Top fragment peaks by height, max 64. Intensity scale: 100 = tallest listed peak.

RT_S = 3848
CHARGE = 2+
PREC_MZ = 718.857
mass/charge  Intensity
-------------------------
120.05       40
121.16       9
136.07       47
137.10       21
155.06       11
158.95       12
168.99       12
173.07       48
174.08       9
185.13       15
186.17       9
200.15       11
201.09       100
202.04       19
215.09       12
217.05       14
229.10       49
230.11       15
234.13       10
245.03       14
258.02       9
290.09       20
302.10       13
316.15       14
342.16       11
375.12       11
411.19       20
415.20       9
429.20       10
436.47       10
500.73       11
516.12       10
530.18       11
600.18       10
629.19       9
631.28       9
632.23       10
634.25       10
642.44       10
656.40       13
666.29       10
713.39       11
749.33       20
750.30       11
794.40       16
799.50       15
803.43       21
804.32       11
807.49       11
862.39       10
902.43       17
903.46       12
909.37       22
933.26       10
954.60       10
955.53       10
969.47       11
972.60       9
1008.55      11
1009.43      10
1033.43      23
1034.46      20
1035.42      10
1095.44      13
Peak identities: y1 155.06; y2 302.10; y3 415.20; y4 530.18; y5 631.28; y6 794.40; y7 909.37; y8 1008.55; y9 1095.44; b2 229.10; b3 342.16; b4 429.20; b4-18 411.19; a2 201.09; immonium Y 136.07
Peptide call: DILSVDYTDIM(+15.99)K(+8.01) (very high, 99%)
Molecular formula: C56[13C]6H101N11[15N]2O23S | Calculated monoisotopic mass: 1435.6996 Da | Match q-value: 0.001 | Observed mass: 1435.699 Da | Order taken from the database: D1-I2

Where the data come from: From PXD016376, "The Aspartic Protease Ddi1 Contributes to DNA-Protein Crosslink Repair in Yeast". Sample species: Saccharomyces cerevisiae. Sample details: material: chromatin fraction. Enzymatic digestion was performed using trypsin. Instrument: Orbitrap Fusion (fragmentation by HCD). The fragment scans are low resolution (about ±0.5 m/z).